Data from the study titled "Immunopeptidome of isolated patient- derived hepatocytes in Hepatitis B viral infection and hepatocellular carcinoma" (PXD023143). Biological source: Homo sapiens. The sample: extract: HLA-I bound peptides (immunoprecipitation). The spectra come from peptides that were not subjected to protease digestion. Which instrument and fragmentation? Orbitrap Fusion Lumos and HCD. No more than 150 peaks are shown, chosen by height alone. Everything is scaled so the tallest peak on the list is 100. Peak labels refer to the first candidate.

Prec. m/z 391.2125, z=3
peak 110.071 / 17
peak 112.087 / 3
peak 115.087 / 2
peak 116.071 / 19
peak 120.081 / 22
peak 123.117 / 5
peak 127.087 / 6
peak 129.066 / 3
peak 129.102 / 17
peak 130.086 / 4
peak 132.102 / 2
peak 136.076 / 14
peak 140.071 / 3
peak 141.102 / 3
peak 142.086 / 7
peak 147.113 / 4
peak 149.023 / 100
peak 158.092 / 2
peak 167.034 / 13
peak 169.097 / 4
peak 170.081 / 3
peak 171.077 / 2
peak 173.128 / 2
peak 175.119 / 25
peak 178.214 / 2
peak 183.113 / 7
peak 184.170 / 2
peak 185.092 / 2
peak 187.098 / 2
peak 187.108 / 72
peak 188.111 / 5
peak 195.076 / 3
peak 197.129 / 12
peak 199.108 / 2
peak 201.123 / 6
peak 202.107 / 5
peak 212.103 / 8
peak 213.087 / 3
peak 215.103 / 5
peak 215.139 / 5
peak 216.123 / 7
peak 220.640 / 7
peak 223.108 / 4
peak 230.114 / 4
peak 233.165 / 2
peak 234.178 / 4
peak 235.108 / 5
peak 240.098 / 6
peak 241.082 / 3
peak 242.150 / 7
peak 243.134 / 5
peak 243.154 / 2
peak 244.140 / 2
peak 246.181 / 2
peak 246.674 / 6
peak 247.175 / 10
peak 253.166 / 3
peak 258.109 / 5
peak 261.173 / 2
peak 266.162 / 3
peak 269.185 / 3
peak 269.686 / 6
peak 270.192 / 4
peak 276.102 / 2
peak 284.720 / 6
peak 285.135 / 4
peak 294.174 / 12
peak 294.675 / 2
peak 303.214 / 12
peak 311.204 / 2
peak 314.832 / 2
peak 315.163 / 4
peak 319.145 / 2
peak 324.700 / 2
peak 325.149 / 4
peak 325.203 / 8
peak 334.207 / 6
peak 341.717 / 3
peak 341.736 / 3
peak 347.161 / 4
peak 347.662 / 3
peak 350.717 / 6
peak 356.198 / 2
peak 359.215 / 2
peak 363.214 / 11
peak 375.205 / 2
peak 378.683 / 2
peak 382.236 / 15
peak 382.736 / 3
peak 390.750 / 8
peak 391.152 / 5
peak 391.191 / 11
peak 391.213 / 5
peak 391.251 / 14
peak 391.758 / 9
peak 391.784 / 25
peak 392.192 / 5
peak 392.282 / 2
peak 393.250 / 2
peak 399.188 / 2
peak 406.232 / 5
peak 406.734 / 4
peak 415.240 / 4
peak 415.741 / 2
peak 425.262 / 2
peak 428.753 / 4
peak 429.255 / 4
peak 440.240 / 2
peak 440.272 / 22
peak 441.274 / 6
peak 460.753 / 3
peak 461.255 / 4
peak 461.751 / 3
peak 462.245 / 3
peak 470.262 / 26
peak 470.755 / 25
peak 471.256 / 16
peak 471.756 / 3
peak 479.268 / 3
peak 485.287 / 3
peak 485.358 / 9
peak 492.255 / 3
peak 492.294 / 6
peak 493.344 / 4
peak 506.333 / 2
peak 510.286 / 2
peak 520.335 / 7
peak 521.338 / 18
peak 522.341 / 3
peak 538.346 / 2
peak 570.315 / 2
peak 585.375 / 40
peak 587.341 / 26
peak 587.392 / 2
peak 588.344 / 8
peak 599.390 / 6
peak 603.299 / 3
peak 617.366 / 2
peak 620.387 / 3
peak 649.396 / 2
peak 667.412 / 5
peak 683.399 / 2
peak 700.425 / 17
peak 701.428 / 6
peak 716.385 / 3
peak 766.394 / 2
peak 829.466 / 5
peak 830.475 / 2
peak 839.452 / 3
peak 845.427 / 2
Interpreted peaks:
y1	175.12
y2	303.21
y3	440.27
y3^2	220.64
y4	587.34
y4^2	294.17
y5	700.43
y5^2	350.72
y6	829.47
y6^2	415.24
y7^2	479.27
b2	215.10
y1-NH3	158.09
y4-NH3	570.32
y5-NH3	683.40
y6-H2O^2	406.23
y7-H2O^2	470.26
y7-NH3^2	470.76
b3-H2O	325.15
a2	187.11
a3	315.16
prec^3	391.21
immonium H	110.07
immonium R-NH3	112.09
immonium F	120.08
a2 13C	188.11
y4^2 13C	294.68
y6-H2O^2 13C	406.73
y6^2 13C	415.74
y3 13C	441.27
y7-NH3^2 13C	471.26
y7-NH3^2 13C2	471.76
y4 13C	588.34
y5 13C	701.43
y6 13C	830.48
Top hit: DVQEIFHKR
Posterior probability: 0.99
Runners-up: -
Modifications: none; Chemical formula: C52H82N16O15; Calculated monoisotopic mass: 1170.6146 Da; Error: +0.9 ppm; Explained intensity: 36%; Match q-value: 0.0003; From protein: Probable guanine nucleotide exchange factor MCF2L2 (MCF2L2, Q86YR7); Residues: 511-519; Observed mass: 1170.616 Da; Residues whose order the peaks leave open: D1-V2